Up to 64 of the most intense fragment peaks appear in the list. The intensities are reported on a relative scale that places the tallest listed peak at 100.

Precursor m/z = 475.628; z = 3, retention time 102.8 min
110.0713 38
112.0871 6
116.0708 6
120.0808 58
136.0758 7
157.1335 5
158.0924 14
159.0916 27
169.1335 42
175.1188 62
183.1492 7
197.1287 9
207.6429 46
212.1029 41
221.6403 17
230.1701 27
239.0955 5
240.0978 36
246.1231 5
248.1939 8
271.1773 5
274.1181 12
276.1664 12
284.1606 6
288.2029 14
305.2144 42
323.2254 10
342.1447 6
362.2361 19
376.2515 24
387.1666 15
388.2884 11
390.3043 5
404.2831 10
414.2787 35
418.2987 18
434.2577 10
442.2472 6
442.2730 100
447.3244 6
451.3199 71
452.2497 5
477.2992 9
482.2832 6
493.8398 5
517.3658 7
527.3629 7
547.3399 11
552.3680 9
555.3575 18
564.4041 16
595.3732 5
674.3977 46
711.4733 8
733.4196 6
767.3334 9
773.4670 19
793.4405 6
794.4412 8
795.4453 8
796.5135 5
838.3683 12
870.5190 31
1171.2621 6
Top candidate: (+304.21)-HIPVSWLIR [almost certain]
Chemical formula: C62[13C]7H110N16[15N]2O14 | Cleavages seen: 6 of 8 | Protein: N-acylethanolamine-hydrolyzing acid amidase (NAAA, Q02083) | Position in protein: 213-221 | Species: Homo sapiens | Neutral mass: 1423.862 Da
Peak labels: 442.2730 [b1], 175.1188 [y1], 674.3977 [y5], 305.2144 [intact tag], 110.0713 [H immonium], 414.2787 [a1], 870.5190 [y7], 159.0916 [W immonium], 773.4670 [y6], 555.3575 [b2], 221.6403 [b1^2+], 288.2029 [y2], 158.0924 [y1-NH3], 527.3629 [a2], 284.1606 [int PVS], 112.0871 [R-NH3 immonium], 271.1773 [y2-NH3]

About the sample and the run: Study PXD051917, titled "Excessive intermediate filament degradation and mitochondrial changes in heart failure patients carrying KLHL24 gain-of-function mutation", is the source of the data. The origin of the sample is Homo sapiens. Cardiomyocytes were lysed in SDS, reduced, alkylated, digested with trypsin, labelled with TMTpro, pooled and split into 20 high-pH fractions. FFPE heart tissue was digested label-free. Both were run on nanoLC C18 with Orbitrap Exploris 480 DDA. Digestion protease: trypsin. Acquisition details: instrument Orbitrap Exploris 480, fragmentation HCD.